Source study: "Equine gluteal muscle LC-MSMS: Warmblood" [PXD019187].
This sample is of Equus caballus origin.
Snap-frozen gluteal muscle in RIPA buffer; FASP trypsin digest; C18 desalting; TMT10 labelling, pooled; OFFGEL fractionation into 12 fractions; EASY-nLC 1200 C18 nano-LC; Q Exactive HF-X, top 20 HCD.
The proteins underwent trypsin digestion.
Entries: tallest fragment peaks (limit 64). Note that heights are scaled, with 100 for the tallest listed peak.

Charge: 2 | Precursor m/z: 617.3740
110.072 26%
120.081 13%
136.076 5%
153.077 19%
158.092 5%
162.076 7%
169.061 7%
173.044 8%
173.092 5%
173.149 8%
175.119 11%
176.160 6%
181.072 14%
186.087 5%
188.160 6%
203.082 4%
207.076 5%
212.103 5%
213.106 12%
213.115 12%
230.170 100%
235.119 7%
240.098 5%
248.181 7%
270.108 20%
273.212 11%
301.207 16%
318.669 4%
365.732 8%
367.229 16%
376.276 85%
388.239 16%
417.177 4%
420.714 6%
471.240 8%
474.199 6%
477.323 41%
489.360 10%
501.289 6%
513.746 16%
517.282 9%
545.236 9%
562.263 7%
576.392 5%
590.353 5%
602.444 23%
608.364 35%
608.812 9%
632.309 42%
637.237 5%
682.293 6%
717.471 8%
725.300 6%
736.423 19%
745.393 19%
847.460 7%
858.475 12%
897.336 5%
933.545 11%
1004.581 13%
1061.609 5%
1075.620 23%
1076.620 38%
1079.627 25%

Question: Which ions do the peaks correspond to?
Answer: {"intact tag": 230.170, "a(1)+": 273.212, "b(1)+": 301.207, "y(1)+": 376.276, "b(2)+": 388.239, "EDLL internal": 471.240, "y(2)+": 489.360, "b(3)+": 517.282, "y(3)+": 602.444, "b(4)+": 632.309, "y(4)+": 717.471, "b(5)+": 745.393, "b(6)+": 858.475, "y(6)+": 933.545}

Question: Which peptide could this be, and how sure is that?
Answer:
#1 [TMT6plex]-ASEDLLK[TMT6plex], probability 99%

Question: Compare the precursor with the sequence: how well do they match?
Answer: Referenced to the computed m/z of 617.3764, the error is -3.8 ppm.

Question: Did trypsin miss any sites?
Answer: Zero missed sites.

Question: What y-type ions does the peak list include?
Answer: y1, y2, y3, y4 and y6.